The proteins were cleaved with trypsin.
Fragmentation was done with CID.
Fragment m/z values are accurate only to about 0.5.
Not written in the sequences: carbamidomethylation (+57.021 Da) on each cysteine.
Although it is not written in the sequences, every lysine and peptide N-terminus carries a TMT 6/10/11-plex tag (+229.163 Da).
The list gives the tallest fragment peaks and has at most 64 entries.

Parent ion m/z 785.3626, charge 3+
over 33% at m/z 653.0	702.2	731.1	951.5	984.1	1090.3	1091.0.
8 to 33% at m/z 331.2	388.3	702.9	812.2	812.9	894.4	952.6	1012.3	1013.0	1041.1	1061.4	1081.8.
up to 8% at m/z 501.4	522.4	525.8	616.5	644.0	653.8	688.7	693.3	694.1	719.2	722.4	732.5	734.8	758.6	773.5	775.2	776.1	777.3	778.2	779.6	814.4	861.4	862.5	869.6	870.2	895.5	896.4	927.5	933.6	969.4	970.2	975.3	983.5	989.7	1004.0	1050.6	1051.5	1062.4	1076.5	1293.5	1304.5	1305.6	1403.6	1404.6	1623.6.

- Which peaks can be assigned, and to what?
  331.2 is y3, 388.3 is y4, 501.4 is y5, 525.8 is y10^2, 616.5 is y6, 644.0 is b9-H2O^2, 653.0 is b9^2, 693.3 is b10-H2O^2, 702.2 is b10^2, 731.1 is b11^2, 732.5 is b4, 812.2 is y15^2 or b12^2, 861.4 is b5, 862.5 is b5 iso1, 894.4 is y8, 895.5 is y8 iso1, 927.5 is b14^2, 951.5 is y9, 952.6 is y9 iso1, 984.1 is b15^2, 1012.3 is b16^2, 1041.1 is b17^2, 1050.6 is y10, 1051.5 is y10 iso1, 1061.4 is b7, 1062.4 is b7 iso1, 1081.8 is b18-H2O^2, 1090.3 is b18^2, 1293.5 is y12, 1304.5 is b9, 1305.6 is b9 iso1, 1403.6 is b10, 1404.6 is b10 iso1, 1623.6 is b12

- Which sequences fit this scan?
  EDEEESLNEVGYDDIGGVR 99%

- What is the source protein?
  Transitional endoplasmic reticulum ATPase (VCP, A0A671VWG5), residues 192 to 210.

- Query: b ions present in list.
  b4, b5, b7, b9, b10, b11, b12, b14, b15, b16, b17 and b18.

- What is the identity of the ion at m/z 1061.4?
  The signal at m/z 1061.4 corresponds to b7, namely the first 7 residues (EDEEESL), charge 1+.